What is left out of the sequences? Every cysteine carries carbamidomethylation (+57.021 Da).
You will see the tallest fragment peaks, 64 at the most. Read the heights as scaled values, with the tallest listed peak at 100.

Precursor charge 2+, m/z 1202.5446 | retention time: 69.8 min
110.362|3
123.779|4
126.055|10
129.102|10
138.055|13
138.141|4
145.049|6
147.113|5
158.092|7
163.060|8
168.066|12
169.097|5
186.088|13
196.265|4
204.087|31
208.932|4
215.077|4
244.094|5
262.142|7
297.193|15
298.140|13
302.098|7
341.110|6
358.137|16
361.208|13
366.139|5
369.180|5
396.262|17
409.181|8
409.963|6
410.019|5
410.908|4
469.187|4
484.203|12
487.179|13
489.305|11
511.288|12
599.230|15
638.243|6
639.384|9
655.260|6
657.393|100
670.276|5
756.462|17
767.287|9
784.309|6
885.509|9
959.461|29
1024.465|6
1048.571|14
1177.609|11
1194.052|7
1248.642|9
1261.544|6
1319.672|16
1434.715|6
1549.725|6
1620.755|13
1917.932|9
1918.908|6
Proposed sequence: NAGDEPAEADDAAEYEVPAKVDK [0.99]
Modified residues: none
Elemental formula: C101H154N26O42
Calculated monoisotopic mass: 2403.0714 Da
Precursor mass error: +1.4 ppm
Share of listed intensity explained: 76%
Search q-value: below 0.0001
Source protein: Death-associated protein 1 (DPMN_184029, A0A9D4I457)
Residues: 34-56
Neutral mass: 2403.075 Da
Stretches of unproven order: N1-A2, G3-D4, P6-A7, P18-A19
Fragment ions:
110.362|3 [?]
123.779|4 [?]
126.055|10 [?]
129.102|10 [y_1-H2O]
138.055|13 [?]
138.141|4 [?]
145.049|6 [?]
147.113|5 [y_1]
158.092|7 [a_2]
163.060|8 [?]
168.066|12 [?]
169.097|5 [int(PA)]
186.088|13 [b_2]
196.265|4 [?]
204.087|31 [?]
208.932|4 [?]
215.077|4 [?]
244.094|5 [int(AGD)]
262.142|7 [y_2]
297.193|15 [int(PAK)]
298.140|13 [int(EPA)]
302.098|7 [int(GDE)]
341.110|6 [b_4-NH3]
358.137|16 [b_4]
361.208|13 [y_3]
366.139|5 [?]
369.180|5 [int(PAEA)]
396.262|17 [int(VPAK)]
409.181|8 [?]
409.963|6 [?]
410.019|5 [?]
410.908|4 [?]
469.187|4 [?]
484.203|12 [int(PAEAD)]
487.179|13 [b_5]
489.305|11 [y_4]
511.288|12 [int(PAKVD)]
599.230|15 [int(PAEADD)]
638.243|6 [b_7-NH3]
639.384|9 [y_6-H2O]
655.260|6 [b_7]
657.393|100 [y_6]
670.276|5 [?]
756.462|17 [y_7]
767.287|9 [b_8-NH3]
784.309|6 [b_8]
885.509|9 [y_8]
959.461|29 [y_18²⁺]
1024.465|6 [?]
1048.571|14 [y_9]
1177.609|11 [y_10]
1194.052|7 [precursor-NH3²⁺]
1248.642|9 [y_11]
1261.544|6 [?]
1319.672|16 [y_12]
1434.715|6 [y_13]
1549.725|6 [y_14]
1620.755|13 [y_15]
1917.932|9 [y_18]
1918.908|6 [?]

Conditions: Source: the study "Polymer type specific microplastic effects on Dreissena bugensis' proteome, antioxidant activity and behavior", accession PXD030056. Taxonomy: Dreissena rostriformis bugensis. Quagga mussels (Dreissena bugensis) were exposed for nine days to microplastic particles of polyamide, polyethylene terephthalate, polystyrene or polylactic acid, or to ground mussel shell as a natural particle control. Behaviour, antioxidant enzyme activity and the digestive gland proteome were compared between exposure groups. Sample details: material: digestive gland. Proteins were digested with trypsin. The spectra were recorded on Q Exactive HF-X.